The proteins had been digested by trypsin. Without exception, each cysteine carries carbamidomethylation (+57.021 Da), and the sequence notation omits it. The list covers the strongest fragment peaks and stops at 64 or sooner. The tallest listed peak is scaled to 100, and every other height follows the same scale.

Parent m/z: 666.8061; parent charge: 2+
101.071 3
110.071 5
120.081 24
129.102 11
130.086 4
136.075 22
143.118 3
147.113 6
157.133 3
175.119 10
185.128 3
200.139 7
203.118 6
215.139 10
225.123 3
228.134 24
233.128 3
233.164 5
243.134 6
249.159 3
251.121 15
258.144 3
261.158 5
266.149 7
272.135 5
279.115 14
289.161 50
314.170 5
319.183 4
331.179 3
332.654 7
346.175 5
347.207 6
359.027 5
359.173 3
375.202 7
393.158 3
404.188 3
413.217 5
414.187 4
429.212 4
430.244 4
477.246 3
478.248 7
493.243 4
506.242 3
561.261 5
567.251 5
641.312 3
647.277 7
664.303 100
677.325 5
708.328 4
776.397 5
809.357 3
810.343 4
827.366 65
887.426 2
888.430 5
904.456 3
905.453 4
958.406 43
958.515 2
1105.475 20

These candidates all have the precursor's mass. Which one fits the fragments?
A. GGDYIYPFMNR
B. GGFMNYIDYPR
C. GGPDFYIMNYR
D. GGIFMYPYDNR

Select D (GGIFMYPYDNR).

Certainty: firm
Assigned peaks: imm F (120.081), imm Y (136.075), y1 (175.119), a3 (200.139), b3 (228.134), internal IF-CO (233.164), internal FM-CO (251.121), internal IF (261.158), y2-NH3 (272.135), internal FM (279.115), y2 (289.161), y5++ (332.654), a4 (347.207), b4 (375.202), y3 (404.188), y6++ (414.187), a5 (478.248), b5 (506.242), y4 (567.251), y5-NH3 (647.277), y5 (664.303), y6-H2O (809.357), y6-NH3 (810.343), y6 (827.366), y7 (958.406), y8 (1105.475)